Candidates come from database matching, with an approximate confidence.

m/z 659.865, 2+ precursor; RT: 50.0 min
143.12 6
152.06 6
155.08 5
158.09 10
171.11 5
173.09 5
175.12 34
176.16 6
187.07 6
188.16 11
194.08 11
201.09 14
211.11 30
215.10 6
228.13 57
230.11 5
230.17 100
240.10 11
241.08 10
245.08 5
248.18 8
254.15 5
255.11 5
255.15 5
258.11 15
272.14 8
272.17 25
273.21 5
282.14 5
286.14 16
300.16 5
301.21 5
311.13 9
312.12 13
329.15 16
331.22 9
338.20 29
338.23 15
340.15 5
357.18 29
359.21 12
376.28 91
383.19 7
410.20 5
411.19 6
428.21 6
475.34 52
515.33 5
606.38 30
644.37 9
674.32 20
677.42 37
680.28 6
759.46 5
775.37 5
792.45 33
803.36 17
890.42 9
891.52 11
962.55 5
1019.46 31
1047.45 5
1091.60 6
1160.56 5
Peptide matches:
1) VQEAVDAMVK(tmt)	0.99
Monoisotopic mass: 1317.7165 Da | Cleavages seen: 8 of 9 | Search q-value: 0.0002 | Residues whose order the peaks leave open: V1-Q2
Fragment matches:
* 143.12 = internal-AV-CO
* 171.11 = internal-AV
* 173.09 = internal-EA-CO
* 187.07 = internal-DA
* 201.09 = internal-EA
* 211.11 = b2-NH3
* 215.10 = internal-VD
* 228.13 = b2
* 230.11 = internal-QE-CO
* 230.17 = whole tag
* 240.10 = internal-QE-H2O
* 258.11 = internal-QE
* 282.14 = internal-EAV-H2O
* 286.14 = internal-AVD
* 300.16 = internal-EAV
* 311.13 = internal-QEA-H2O
* 329.15 = internal-QEA
* 340.15 = b3-NH3
* 357.18 = b3
* 376.28 = y1
* 410.20 = b4-H2O
* 411.19 = b4-NH3
* 428.21 = b4
* 475.34 = y2
* 606.38 = y3
* 677.42 = y4
* 792.45 = y5
* 891.52 = y6
* 962.55 = y7
* 1091.60 = y8

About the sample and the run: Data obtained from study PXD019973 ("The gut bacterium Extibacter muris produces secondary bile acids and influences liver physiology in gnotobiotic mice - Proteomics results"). The sample derives from Mus musculus. Experimental condition: material: liver. Proteins were cut into peptides with trypsin. Instrument = Q Exactive HF.